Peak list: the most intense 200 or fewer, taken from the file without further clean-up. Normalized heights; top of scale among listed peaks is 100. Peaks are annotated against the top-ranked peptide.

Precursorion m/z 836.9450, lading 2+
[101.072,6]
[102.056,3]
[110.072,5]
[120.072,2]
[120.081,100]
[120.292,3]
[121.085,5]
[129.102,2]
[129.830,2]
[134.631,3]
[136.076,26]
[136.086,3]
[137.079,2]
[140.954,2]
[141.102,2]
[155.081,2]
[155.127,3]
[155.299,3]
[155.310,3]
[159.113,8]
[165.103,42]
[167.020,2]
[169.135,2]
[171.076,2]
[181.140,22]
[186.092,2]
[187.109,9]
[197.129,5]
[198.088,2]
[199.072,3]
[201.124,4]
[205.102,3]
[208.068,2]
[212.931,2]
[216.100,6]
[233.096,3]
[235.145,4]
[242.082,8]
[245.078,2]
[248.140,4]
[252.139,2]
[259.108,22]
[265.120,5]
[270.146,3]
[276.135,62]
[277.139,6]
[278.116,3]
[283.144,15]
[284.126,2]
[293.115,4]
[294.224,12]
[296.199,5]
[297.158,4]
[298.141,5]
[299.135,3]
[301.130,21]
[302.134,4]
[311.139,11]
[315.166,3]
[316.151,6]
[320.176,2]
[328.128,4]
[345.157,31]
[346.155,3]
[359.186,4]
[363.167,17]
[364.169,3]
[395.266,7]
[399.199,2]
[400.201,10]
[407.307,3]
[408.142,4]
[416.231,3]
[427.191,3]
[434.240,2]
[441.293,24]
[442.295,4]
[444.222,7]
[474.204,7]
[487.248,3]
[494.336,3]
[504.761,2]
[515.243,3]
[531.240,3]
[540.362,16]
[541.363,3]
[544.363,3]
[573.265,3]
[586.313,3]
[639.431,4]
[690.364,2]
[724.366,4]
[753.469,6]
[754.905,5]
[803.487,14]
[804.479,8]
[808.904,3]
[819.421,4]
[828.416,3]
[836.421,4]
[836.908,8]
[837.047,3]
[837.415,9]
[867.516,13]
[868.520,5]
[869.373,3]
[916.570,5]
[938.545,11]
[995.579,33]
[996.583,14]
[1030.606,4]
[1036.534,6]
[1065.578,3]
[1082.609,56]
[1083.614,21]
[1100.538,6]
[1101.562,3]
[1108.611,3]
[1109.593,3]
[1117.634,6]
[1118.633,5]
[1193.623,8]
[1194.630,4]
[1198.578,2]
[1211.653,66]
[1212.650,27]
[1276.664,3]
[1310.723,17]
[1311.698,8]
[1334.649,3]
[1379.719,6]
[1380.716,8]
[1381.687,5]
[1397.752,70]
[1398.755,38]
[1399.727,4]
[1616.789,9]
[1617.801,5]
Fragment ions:
181.140 → y1
294.224 → y2
441.293 → y3
540.362 → y4
639.431 → y5
753.469 → y6
867.516 → y7
995.579 → y9
1082.609 → y10
1211.653 → y11
1310.723 → y12
1397.752 → y13
276.135 → b2
363.167 → b3
1065.578 → y10-NH3
1380.716 → y13-NH3
259.108 → b2-NH3
345.157 → b3-H2O
444.222 → b4-H2O
573.265 → b5-H2O
248.140 → a2
159.113 → int SV-CO
187.109 → int SV
198.088 → int QS-H2O
216.100 → int QS
297.158 → int QSV-H2O
298.141 → int SVE-H2O
315.166 → int QSV
316.151 → int SVE
399.199 → int ANNV
101.072 → Imm-Q
102.056 → Imm-E
120.081 → Imm-F
121.085 → Imm-F isotope
277.139 → b2 isotope
364.169 → b3 isotope
442.295 → y3 isotope
541.363 → y4 isotope
868.520 → y7 isotope
996.583 → y9 isotope
1083.614 → y10 isotope
1212.650 → y11 isotope
1398.755 → y13 isotope
Peptide: FQSVESGANNVVFIR[+6.0201]
Match confidence: very strong, 99%
PTMs: a heavy SILAC label on R15 | Molecular formula: C68[13C]6H115N21O23 | Calculated mass: 1671.8676 Da | Precursor error: +4.7 ppm | Backbone bonds with an ion: 12 of 14 | Protein: THUMP domain-containing protein 1 (THUMPD1, Q9NXG2) | Observed mass: 1671.875 Da

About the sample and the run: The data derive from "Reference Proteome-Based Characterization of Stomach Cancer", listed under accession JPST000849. The sample was obtained from Homo sapiens. The sample: strain: SNU-16; material: cells; health: stomach cancer; fraction: fraction 6. The peptides result from digestion with trypsin. Instrument: Q Exactive; fragmentation: HCD.